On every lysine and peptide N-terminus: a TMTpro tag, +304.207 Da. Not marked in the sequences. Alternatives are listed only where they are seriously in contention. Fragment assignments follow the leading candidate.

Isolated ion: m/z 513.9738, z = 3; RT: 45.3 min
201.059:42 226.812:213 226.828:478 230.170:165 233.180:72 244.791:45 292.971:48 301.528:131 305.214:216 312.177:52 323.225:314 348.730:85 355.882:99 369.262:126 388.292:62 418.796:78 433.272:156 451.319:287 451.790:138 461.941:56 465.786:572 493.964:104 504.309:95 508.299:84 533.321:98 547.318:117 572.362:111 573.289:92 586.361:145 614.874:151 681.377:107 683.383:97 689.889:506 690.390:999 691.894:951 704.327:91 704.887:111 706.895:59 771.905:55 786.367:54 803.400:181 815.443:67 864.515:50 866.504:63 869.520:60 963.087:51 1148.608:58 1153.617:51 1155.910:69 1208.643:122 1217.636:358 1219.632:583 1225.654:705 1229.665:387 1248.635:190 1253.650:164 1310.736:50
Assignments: y2 +HR = 312.177, y5 +GFG = 573.289, y6 +M = 704.327, y7 +V = 803.400, b1(2+) +K = 369.262, b2(2+) +V = 418.796, b5(2+) +MGF = 586.361, b6(2+) +G = 614.874, y7-NH3 = 786.367, b4-NH3(2+) = 504.309, precursor-NH3(3+) = 508.299, whole tag = 305.214
ID: KVMGFGHR
ID confidence: highly likely, 90%
PTMs: only the fixed ones
Theoretical neutral mass: 1538.9001 Da
Share of listed intensity explained: 13%
Backbone bonds with an ion: 5 of 7
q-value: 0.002
From protein: Citrate synthase (cit, Q6MK98)
Location: 267-274
Protein's organism: Bdellovibrio bacteriovorus

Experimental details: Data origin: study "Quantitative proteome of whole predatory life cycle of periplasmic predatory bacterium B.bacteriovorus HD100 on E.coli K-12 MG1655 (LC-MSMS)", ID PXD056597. Sampled organism(s): Bdellovibrio bacteriovorus HD100. Sample details: strain: HD100 and K-12 MG1655; material: cell pellet; genotype: wild type; medium: Ca/HEPES buffer. Proteolytic enzyme: trypsin. Spectra were acquired on Orbitrap Fusion Lumos.